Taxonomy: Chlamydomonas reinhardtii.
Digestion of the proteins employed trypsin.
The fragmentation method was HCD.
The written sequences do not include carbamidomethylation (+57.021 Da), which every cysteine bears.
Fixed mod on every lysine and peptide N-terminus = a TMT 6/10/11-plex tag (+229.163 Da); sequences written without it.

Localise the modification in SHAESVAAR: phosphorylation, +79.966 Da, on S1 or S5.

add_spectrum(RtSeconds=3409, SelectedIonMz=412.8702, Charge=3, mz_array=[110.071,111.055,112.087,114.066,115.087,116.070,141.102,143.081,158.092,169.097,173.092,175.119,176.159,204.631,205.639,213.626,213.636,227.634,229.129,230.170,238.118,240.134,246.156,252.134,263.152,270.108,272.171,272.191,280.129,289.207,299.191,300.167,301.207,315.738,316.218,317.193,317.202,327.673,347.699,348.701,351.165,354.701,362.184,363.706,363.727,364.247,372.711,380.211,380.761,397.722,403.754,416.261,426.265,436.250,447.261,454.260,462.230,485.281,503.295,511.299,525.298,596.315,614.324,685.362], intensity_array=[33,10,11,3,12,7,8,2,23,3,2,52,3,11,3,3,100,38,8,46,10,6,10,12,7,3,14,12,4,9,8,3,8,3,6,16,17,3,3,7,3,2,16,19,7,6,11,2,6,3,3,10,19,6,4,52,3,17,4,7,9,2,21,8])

For b2++ at 227.634, b1+ at 317.202 and b2+ at 454.260, S5 gives a match and placement on S1 gives none. Site assignment: S5 (SHAES(ph)VAAR).

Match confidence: 99%
Ion assignments:
imm H	110.07
imm R-NH3	112.09
int. AA-CO	115.09
int. AA	143.08
y1-NH3+	158.09
y1+	175.12
b2++	227.63
y2-NH3+	229.13
tag ion	230.17
y2+	246.16
b3++	263.15
a1+	289.21
y3-NH3+	300.17
y3+	317.19
b1+	317.20
b4++	327.67
b5-H3PO4++	362.18
prec-H3PO4+++	380.21
y4+	416.26
a2+	426.27
b2-H2O+	436.25
b2+	454.26
y5-H3PO4+	485.28
b3+	525.30
y6-H3PO4+	614.32
y7-H3PO4+	685.36